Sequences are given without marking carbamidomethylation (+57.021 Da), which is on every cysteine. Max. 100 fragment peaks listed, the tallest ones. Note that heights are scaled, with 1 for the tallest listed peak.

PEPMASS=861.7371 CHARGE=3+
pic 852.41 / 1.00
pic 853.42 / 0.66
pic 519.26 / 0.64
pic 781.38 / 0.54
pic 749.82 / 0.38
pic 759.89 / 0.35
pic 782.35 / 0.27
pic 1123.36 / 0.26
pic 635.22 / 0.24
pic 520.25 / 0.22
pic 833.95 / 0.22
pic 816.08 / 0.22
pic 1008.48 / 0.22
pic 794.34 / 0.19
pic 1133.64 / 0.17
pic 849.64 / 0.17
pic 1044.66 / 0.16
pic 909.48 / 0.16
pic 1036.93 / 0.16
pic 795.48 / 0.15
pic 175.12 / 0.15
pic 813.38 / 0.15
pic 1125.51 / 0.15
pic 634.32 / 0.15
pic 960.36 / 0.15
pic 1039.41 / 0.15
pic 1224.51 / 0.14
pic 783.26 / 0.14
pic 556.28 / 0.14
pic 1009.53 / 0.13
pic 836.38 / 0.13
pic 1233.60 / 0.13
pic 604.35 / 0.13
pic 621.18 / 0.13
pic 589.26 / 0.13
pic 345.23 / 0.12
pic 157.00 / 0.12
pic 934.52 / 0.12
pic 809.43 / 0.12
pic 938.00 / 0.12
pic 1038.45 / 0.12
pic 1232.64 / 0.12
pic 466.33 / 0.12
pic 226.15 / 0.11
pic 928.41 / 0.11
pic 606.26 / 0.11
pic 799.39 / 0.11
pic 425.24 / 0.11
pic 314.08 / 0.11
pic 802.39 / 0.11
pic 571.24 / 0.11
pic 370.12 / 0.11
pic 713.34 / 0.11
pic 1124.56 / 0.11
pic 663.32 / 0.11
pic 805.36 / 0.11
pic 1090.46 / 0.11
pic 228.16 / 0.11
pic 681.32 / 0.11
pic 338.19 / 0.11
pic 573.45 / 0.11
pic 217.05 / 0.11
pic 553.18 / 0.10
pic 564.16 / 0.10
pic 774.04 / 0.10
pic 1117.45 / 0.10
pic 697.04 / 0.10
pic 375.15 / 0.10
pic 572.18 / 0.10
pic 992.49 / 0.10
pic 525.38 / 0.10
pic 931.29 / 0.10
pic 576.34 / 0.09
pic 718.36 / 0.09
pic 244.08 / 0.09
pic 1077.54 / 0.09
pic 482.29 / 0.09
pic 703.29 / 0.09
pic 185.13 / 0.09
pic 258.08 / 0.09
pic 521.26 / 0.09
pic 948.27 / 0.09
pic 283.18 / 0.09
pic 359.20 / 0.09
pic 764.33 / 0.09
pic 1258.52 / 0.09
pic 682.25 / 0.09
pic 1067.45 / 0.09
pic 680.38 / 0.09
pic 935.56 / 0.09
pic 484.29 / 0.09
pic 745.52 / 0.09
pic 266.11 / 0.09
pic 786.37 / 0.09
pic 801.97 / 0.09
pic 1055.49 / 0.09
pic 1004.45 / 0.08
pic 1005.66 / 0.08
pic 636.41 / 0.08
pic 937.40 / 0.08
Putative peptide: TVHQSQIDESSFTDGVAFDGSSIR
Chance of being right: 99%
PTMs: none
Monoisotopic mass: 2582.1885 Da
Mass error: +0.4 ppm
Intensity explained: 37%
Bonds covered: 16 of 23
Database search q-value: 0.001
Protein: Glutamine synthetase (Tery_3834, Q10XZ7)
Observed mass: 2582.189 Da
Order taken from the database: T1-H3, S11-F12, T13-D14, G15-V16, G20-S21, S22-I23
Labelled peaks: 175.12 y1+; 338.19 b3+; 375.15 y3+; 466.33 b4+; 519.26 y5+; 520.25 y5+ isotope; 553.18 b5+; 634.32 y6+; 663.32 b6-H2O+; 680.38 b12++; 681.32 b6+; 764.33 y7-NH3+ or y15-H2O++; 781.38 y7+; 782.35 y7+ isotope; 794.34 b7+; 852.41 y8+; 853.42 y8+ isotope; 909.48 b8+; 1008.48 y10+; 1009.53 y10+ isotope; 1038.45 b9+; 1125.51 b10+; 1224.51 y12+

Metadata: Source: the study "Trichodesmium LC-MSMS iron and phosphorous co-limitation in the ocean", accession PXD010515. The analysed material came from Trichodesmium erythraeum IMS101. The sample: strain: IMS101. Protease used: trypsin. The data come from Orbitrap Fusion. Fragments were measured at unit resolution, so match them within 0.5 m/z.